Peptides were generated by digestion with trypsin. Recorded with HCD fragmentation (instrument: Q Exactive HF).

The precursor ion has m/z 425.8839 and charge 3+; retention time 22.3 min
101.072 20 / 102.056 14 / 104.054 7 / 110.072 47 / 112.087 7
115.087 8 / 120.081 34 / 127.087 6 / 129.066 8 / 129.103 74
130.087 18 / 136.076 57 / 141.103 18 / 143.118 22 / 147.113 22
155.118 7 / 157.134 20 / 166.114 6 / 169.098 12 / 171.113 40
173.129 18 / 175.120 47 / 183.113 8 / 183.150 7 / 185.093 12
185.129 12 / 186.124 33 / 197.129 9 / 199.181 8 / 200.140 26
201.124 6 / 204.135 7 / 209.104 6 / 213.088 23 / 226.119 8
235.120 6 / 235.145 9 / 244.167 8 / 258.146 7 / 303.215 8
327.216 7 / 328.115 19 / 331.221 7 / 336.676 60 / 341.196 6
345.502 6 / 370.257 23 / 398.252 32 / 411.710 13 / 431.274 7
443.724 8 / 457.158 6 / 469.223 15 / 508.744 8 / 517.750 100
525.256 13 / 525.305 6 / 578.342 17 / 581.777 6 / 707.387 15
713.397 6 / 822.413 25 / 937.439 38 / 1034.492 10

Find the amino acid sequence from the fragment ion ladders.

At charge 3+, a precursor m/z of 425.8839 gives a neutral mass of 1274.630 Da.

Start at 19.018 (water plus a proton) and follow the y series from the C-terminus:
y1 175.120: +156.102 = R
y2 303.215: +128.095 = K
y3 431.274: +128.059 = Q
y4 578.342: +147.068 = F
y5 707.387: +129.045 = E
y6 822.413: +115.026 = D
y7 937.439: +115.026 = D
y8 1034.492: +97.053 = P
Remaining mass between the last y ion and MH+: 241.15 = possibly L/I + Q

Combined: [241.15]PDDEFQKR. These steps give only the mass of each gap.

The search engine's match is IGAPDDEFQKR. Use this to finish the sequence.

IGA weighs 241.143, for the gap of 241.15.
Whole peptide: calculated 1274.626 Da, measured 1274.630.

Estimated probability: 99%
Ions assigned: {"101.072": "imm(Q)", "102.056": "imm(E)", "112.087": "imm(R-NH3)", "120.081": "imm(F)", "143.118": "a2", "171.113": "b2", "175.120": "y1", "226.119": "GAP internal", "303.215": "y2", "328.115": "PDD internal", "345.502": "y8^3+", "411.710": "y6^2+", "431.274": "y3", "457.158": "PDDE internal", "469.223": "y7^2+", "508.744": "y8-H2O^2+", "517.750": "y8^2+", "578.342": "y4", "581.777": "y10^2+", "707.387": "y5", "822.413": "y6", "937.439": "y7", "1034.492": "y8"}